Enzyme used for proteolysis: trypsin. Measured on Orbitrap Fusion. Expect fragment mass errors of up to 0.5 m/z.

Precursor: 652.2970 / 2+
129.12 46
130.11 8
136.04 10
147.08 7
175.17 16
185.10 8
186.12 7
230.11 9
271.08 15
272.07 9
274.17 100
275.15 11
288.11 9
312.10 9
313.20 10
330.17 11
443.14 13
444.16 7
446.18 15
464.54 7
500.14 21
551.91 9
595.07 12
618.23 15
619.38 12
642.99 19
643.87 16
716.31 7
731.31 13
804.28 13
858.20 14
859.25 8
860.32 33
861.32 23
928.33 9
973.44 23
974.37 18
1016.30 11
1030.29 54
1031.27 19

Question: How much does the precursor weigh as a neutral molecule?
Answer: The m/z less the proton mass (1.00728), all multiplied by 2, is 1302.579 Da.

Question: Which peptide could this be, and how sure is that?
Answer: MRPDWGDGDVR (very high, 99%)

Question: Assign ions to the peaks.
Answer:
m/z 175.17: y1
m/z 271.08: b2-NH3
m/z 274.17: y2
m/z 288.11: b2
m/z 446.18: y4
m/z 500.14: b4
m/z 618.23: y6
m/z 804.28: y7
m/z 858.20: b7
m/z 859.25: b7 13C
m/z 1016.30: y9
m/z 1030.29: b9
m/z 1031.27: b9 13C

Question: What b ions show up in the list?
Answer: b2, b4, b7 and b9.